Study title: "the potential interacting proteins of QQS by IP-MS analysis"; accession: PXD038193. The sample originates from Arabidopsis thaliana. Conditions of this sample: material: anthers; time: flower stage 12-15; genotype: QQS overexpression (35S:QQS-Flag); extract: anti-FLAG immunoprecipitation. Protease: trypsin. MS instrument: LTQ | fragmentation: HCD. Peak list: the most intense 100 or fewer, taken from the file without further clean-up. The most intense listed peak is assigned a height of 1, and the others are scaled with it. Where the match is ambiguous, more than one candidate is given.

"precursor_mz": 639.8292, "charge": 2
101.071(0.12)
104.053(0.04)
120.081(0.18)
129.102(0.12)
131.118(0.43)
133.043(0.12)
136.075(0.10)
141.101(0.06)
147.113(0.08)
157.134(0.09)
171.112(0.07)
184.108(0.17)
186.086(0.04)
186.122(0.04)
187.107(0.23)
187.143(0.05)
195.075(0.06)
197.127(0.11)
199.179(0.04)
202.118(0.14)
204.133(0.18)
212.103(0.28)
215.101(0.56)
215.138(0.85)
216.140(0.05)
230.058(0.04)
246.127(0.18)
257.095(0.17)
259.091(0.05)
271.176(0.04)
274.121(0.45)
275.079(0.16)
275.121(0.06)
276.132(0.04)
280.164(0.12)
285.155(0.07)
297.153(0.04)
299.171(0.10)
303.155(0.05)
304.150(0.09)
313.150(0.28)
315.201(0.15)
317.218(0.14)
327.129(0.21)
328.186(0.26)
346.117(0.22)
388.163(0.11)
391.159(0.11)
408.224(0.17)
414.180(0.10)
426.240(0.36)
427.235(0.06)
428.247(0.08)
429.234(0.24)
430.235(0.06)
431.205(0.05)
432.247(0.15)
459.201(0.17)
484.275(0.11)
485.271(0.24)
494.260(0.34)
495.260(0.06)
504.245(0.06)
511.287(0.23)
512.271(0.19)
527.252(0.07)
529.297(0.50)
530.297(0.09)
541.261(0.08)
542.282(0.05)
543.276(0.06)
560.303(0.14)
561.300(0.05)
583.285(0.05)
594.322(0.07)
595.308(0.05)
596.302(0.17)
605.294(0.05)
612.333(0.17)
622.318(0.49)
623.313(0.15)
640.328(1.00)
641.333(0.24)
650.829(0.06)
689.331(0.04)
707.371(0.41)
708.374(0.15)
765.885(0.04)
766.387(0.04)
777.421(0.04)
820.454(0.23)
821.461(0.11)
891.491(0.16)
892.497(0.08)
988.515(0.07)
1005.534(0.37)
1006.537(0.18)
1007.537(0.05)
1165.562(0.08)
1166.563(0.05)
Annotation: 147.113 y1 | 204.133 y2 | 317.218 y3 | 432.247 y4 | 560.303 y5 | 707.371 y6 | 820.454 y7 | 891.491 y8 | 1005.534 y9 | 1165.562 y10 | 583.285 y10 2+ | 274.121 b2 | 388.163 b3 | 459.201 b4 | 129.102 y1-H2O | 186.122 y2-H2O | 187.107 y2-NH3 | 543.276 y5-NH3 | 988.515 y9-NH3 | 246.127 a2 | 431.205 a4 | 299.171 NAL internal | 346.117 C[+57.0215]NA internal | 391.159 FQD internal | 504.245 LFQD internal | 101.071 imm Q | 120.081 imm F | 133.043 imm C(cam) | 275.121 b2 iso1 | 708.374 y6 iso1 | 821.461 y7 iso1 | 892.497 y8 iso1 | 1006.537 y9 iso1 | 1007.537 y9 iso2 | 1166.563 y10 iso1
Top hit: IC[+57.0215]NALFQDLGK (prob. 99%)
Intensity explained: 32%
Cleavages seen: 10 of 10
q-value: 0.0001
Precursor neutral mass: 1277.644 Da
Residues whose order the peaks leave open: none